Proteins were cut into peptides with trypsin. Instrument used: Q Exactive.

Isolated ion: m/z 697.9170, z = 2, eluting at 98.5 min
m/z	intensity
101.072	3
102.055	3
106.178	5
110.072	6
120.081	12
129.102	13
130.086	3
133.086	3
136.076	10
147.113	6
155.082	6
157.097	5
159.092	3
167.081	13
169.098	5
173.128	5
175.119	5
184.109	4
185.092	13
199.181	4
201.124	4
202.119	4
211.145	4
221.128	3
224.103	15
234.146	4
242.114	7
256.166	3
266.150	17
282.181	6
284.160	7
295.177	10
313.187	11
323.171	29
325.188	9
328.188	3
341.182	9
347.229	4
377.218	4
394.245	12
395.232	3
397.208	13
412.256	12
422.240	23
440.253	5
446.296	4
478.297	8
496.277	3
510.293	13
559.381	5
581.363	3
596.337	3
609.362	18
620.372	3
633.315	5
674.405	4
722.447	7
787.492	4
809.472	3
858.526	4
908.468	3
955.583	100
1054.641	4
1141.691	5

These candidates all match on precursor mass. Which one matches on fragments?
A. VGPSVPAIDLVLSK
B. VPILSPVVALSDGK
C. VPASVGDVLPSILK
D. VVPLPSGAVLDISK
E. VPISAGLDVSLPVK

A, namely VGPSVPAIDLVLSK. How many b and y ions match? 16 for A, 1 for B, 1 for C, 4 for D and 1 for E.

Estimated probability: 99%
Peak labels:
129.102  a2+
130.086  y1-NH3+
147.113  y1+
155.082  GP internal
157.097  b2+
167.081  PS-H2O internal
169.098  PA internal
173.128  LS-CO internal
185.092  PS internal
201.124  LS internal
224.103  GPS-H2O internal
234.146  y2+
242.114  GPS internal
266.150  PSV-H2O internal
282.181  PAI internal
284.160  PSV internal
313.187  a4+
323.171  b4-H2O+
328.188  DLV internal
341.182  b4+
347.229  y3+
394.245  y7++
397.208  PAID internal
412.256  a5+
422.240  b5-H2O+
440.253  b5+
446.296  y4+
478.297  y9++
510.293  PAIDL internal
559.381  y5+
609.362  PAIDLV internal
674.405  y6+
787.492  y7+
858.526  y8+
955.583  y9+
1054.641  y10+
1141.691  y11+